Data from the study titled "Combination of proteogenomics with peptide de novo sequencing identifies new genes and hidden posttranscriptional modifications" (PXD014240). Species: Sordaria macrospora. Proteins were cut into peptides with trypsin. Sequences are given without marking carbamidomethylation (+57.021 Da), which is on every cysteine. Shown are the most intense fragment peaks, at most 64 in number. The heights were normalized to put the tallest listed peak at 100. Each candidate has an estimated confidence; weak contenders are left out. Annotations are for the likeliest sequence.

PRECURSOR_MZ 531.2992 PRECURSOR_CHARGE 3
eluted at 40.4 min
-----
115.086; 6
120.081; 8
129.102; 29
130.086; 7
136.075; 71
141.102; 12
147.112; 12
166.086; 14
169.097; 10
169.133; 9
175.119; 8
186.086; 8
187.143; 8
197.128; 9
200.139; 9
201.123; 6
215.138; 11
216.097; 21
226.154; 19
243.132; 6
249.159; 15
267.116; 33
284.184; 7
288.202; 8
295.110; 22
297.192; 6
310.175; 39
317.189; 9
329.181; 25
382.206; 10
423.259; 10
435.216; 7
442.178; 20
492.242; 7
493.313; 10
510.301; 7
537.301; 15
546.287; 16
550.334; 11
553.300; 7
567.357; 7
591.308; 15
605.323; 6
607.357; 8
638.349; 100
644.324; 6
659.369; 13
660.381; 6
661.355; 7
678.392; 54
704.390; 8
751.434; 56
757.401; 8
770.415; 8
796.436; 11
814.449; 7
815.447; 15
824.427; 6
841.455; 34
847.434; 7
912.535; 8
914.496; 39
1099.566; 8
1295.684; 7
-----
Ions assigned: 147.112 (y1 +K) | 310.175 (y2 +Y) | 423.259 (y3 +I) | 537.301 (y4 +N) | 638.349 (y5 +T) | 751.434 (y6 +I) | 914.496 (y7 +Y) | 1099.566 (y9 +GQ) | 1295.684 (y11 +PV) | 169.097 (b2 +AP) | 297.192 (b3 +K) | 493.313 (b5 +PV) | 550.334 (b6 +G) | 678.392 (b7 +Q) | 841.455 (b8 +Y) | 129.102 (y1-H2O) | 130.086 (y1-NH3) | 591.308 (y10-NH3^2) | 660.381 (b7-H2O) | 824.427 (b8-NH3) | 141.102 (a2) | 169.133 (int. PV-CO) | 186.086 (int. GQ) | 187.143 (int. IT-CO) | 197.128 (int. PV) | 215.138 (int. IT) | 216.097 (int. TN) | 226.154 (int. PK) | 329.181 (int. ITN) | 382.206 (int. PVGQ) | 492.242 (int. YITN) | 607.357 (int. PKPVGQ) | 136.075 (imm Y)
Peptide candidates: {"APKPVGQYITNIYK": 0.99}
Mods: none | Theoretical neutral mass: 1590.8770 Da | Precursor mass error: -0.8 ppm | Bonds covered: 11 of 13 | Protein match: Alpha-mannosidase (SMACR_00353, A0A8S8ZHH8) | Stretches of unproven order: A1-P2, P4-V5